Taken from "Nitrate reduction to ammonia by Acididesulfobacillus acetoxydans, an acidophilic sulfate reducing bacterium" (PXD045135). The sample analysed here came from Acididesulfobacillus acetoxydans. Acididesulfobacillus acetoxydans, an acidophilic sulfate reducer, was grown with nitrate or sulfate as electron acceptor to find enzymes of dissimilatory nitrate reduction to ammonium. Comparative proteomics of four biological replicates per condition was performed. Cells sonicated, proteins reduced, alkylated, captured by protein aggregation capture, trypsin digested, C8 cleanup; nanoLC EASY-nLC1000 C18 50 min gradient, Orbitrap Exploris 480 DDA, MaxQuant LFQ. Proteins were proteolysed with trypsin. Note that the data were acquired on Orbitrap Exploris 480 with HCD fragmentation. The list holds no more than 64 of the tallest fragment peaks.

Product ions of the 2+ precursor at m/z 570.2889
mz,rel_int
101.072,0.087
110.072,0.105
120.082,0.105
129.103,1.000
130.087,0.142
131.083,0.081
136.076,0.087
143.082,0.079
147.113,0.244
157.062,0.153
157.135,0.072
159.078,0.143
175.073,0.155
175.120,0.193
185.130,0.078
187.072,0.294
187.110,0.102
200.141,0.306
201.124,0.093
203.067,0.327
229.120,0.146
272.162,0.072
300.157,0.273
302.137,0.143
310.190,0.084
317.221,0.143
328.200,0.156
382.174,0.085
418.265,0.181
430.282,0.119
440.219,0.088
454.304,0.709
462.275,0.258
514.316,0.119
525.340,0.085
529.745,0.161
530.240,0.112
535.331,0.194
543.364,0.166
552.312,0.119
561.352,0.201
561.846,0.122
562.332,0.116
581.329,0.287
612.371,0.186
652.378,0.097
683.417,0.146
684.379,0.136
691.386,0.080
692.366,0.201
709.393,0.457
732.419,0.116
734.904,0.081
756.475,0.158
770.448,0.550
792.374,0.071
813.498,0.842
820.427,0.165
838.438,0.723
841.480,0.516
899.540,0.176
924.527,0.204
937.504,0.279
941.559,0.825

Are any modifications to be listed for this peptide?
Negative.

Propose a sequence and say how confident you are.
SDVEQYTGIK
ID confidence: almost certain

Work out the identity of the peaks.
- 147.113: y(1) +K
- 317.221: y(3) +GI
- 418.265: y(4) +T
- 581.329: y(5) +Y
- 709.393: y(6) +Q
- 838.438: y(7) +E
- 937.504: y(8) +V
- 203.067: b(2) +SD
- 302.137: b(3) +V
- 129.103: y(1)-H2O
- 130.087: y(1)-NH3
- 691.386: y(6)-H2O
- 692.366: y(6)-NH3
- 820.427: y(7)-H2O
- 175.073: a(2)
- 272.162: internal TGI
- 101.072: imm. Q
- 136.076: imm. Y
Likely co-fragmented peptide: DALASASAPPIK/2 at m/z 570.82, with b(2) 187.072, b(3) 300.157, y(4) 454.304, y(5) 525.340, y(6) 612.371, y(7) 683.417, y(8) 770.448, y(9) 841.480